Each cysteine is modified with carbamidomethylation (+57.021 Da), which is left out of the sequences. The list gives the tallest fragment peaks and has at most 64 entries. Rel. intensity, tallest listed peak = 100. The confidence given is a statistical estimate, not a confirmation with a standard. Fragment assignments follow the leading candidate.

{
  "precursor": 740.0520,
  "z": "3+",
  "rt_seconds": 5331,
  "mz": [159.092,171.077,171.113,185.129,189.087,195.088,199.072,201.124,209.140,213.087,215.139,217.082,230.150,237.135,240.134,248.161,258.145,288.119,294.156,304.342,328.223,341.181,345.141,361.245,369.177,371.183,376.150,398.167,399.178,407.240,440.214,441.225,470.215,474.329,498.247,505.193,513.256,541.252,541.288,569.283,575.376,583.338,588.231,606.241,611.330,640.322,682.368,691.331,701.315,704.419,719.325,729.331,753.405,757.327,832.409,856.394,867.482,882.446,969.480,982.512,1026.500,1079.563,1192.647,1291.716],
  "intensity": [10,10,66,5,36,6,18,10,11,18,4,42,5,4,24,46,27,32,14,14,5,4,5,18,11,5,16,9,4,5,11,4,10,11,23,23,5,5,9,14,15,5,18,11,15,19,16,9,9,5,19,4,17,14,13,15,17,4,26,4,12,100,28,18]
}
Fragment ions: 171.113 [b2], 189.087 [internal-SE-28], 195.088 [internal-GH], 199.072 [internal-SE-18], 201.124 [internal-LS], 209.140 [internal-HV-28], 213.087 [internal-PD], 215.139 [internal-TL], 217.082 [internal-SE], 230.150 [a3], 237.135 [internal-HV], 240.134 [b3-18], 248.161 [y2], 258.145 [b3], 288.119 [internal-SEA], 294.156 [internal-GHV], 328.223 [internal-TLL], 361.245 [y3], 369.177 [b4-18], 376.150 [internal-PDY], 399.178 [internal-GFGH], 407.240 [internal-GHVI], 440.214 [b5-18], 441.225 [internal-FGHV], 474.329 [y4], 505.193 [internal-PDYE], 575.376 [y5], 606.241 [internal-PDYET], 704.419 [y6], 719.325 [internal-PDYETL], 867.482 [y7], 982.512 [y8], 1026.500 [b11], 1079.563 [y9], 1192.647 [y10], 1291.716 [y11]
Top candidate: GLSEAAGFGHVIPDYETLLTK
Estimated probability: 99%
Modifications: none; Formula: C101H156N24O32; Calculated mass: 2217.1317 Da; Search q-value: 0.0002; Precursor neutral mass: 2217.134 Da; Order taken from the database: G1-L2, E4-H10, T20-K21

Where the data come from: Protease used: trypsin. Recorded on Q Exactive.